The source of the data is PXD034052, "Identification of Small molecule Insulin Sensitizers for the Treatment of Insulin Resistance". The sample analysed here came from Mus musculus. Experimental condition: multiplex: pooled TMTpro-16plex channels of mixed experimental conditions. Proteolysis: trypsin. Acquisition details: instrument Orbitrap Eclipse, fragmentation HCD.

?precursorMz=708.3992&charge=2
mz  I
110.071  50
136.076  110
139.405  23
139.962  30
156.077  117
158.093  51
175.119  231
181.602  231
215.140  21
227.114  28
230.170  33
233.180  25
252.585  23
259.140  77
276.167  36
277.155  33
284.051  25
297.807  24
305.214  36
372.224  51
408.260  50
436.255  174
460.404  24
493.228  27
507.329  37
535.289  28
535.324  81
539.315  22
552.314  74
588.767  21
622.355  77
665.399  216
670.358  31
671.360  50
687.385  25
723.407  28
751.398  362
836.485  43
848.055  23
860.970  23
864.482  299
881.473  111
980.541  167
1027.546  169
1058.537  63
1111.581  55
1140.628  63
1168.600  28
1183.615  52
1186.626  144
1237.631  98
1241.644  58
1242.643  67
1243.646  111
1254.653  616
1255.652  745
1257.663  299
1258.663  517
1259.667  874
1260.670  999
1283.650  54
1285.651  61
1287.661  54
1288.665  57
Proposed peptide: (tmtpro)-MVSEIYLTR
Assignment confidence: very high
Chemical formula: C57[13C]7H107N13[15N]2O18S | Calculated monoisotopic mass: 1414.7815 Da | Precursor error: +1.7 ppm | Cleavages seen: 8 of 8 | Neutral mass: 1414.784 Da | Residues whose order the peaks leave open: none
Peak annotations:
175.119,y1
276.167,y2
552.314,y4
665.399,y5
881.473,y7
980.541,y8
436.255,b1
535.324,b2
622.355,b3
751.398,b4
864.482,b5
1027.546,b6
1140.628,b7
158.093,y1-NH3
259.140,y2-NH3
372.224,y3-NH3
535.289,y4-NH3
408.260,a1
507.329,a2
723.407,a4
836.485,a5
493.228,internal SEIY
136.076,imm Y
305.214,intact tag